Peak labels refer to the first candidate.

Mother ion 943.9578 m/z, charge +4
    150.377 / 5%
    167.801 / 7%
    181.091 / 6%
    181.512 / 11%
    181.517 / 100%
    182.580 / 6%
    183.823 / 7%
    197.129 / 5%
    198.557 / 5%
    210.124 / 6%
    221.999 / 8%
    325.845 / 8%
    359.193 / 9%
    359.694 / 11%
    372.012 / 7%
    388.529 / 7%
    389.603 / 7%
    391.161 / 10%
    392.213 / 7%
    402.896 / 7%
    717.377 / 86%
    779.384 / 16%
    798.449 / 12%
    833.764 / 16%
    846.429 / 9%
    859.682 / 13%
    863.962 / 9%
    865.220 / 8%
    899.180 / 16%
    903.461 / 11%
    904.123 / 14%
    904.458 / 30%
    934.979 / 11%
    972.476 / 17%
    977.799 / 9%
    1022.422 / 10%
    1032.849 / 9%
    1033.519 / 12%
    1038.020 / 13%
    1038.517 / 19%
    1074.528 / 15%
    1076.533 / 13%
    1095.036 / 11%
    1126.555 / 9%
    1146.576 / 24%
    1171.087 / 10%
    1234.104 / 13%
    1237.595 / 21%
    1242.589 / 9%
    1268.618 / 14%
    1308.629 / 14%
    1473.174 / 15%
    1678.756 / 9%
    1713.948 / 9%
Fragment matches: y4 (392.213), y7 +PVE (717.377), y7^2+ (359.193), y10 +EDI (1074.528), y11 +Y (1237.595), y12 +A (1308.629), b20^2+ (1038.020), b21^2+ +N (1095.036), b22^3+ +F (779.384), b24^2+ +EA (1268.618), b19-18^2+ (972.476), internal NFE (391.161), b20^2+ isotope (1038.517)
Peptide call: KAEAEKAEIDALYGAENTGINFEAYEDIPVETSGK
Reliability: 60%
Alternative assignments: anything else - 40%

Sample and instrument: The sample material stems from Chlamydomonas reinhardtii. Sample conditions: strain: CC-4422 (dhc1b-3, mt+); genotype: dhc1b-3 temperature-sensitive dynein-2 heavy chain mutant; material: cilia; treatment: 34 °C for 10 hours, in situ DSSO cross-linking; medium: Tris-acetate-phosphate (TAP); extract: DSSO cross-linked peptides, size exclusion chromatography fraction; fraction: SEC B2. Protein cleavage by trypsin. What were the spectra measured on? Orbitrap Eclipse.